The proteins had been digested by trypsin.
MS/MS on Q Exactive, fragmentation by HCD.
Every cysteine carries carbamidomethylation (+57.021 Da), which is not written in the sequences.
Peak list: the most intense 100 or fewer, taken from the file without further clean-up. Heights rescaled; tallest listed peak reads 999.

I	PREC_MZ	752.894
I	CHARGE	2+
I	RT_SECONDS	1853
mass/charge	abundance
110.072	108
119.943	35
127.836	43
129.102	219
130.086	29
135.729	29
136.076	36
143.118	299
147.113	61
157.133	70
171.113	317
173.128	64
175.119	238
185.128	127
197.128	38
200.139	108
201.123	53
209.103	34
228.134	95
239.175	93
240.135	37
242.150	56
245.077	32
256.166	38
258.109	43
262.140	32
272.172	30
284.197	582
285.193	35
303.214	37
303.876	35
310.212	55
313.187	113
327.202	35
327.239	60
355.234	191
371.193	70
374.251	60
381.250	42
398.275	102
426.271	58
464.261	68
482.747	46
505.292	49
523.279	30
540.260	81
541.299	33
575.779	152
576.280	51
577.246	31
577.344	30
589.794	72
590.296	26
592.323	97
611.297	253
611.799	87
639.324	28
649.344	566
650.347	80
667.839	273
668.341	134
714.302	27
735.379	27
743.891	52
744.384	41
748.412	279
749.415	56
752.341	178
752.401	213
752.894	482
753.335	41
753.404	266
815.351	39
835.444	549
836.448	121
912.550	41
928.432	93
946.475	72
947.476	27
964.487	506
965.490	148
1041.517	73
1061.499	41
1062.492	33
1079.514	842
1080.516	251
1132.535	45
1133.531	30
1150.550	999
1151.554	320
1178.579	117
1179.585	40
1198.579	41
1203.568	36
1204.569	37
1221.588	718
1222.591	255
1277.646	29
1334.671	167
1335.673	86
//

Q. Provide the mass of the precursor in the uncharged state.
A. The calculation (m/z − 1.00728) × 2 returns 1503.773 Da.

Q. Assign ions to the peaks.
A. 175.119: y1+ +R | 303.214: y2+ +K | 374.251: y3+ +A | 505.292: y4+ +M | 592.323: y5+ +S | 649.344: y6+ +G | 748.412: y7+ +V | 835.444: y8+ +S | 964.487: y9+ +E | 482.747: y9++ | 1079.514: y10+ +D | 540.260: y10++ | 1150.550: y11+ +A | 575.779: y11++ | 1221.588: y12+ +A | 611.297: y12++ | 1334.671: y13+ +L | 667.839: y13++ | 171.113: b2+ +GI | 284.197: b3+ +L | 355.234: b4+ +A | 426.271: b5+ +A | 541.299: b6+ +D | 946.475: y9-H2O+ | 1061.499: y10-H2O+ | 1132.535: y11-H2O+ | 1203.568: y12-H2O+ | 1204.569: y12-NH3+ | 143.118: a2+ | 327.239: a4+ | 398.275: a5+ | 743.891: precursor-H2O++ | 752.894: precursor++ | 157.133: int LA-CO | 185.128: int LA | 200.139: int AK | 245.077: int DE | 256.166: int LAA | 258.109: int AAD | 371.193: int LAAD | 576.280: y11++ iso1 | 611.799: y12++ iso1 | 650.347: y6+ iso1 | 668.341: y13++ iso1 | 749.415: y7+ iso1 | 836.448: y8+ iso1 | 947.476: y9-H2O+ iso1 | 965.490: y9+ iso1 | 1080.516: y10+ iso1 | 1133.531: y11-H2O+ iso1 | 1151.554: y11+ iso1 | 1222.591: y12+ iso1 | 1335.673: y13+ iso1

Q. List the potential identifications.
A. GILAADESVGSMAKR
Match probability: 0.99
Competing matches: none

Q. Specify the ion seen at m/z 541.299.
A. The signal at m/z 541.299 corresponds to b6+, namely the first 6 residues (GILAAD), charge 1+.

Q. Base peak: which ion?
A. The ion observed at m/z 1150.550 is y11+. It represents the last 11 residues (ADESVGSMAKR), charge 1+.

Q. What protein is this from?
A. Fructose-bisphosphate aldolase C (ALDOC, P09972), residues 29 to 43.

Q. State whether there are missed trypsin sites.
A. The missed-cleavage count is 1, with no cut after K14.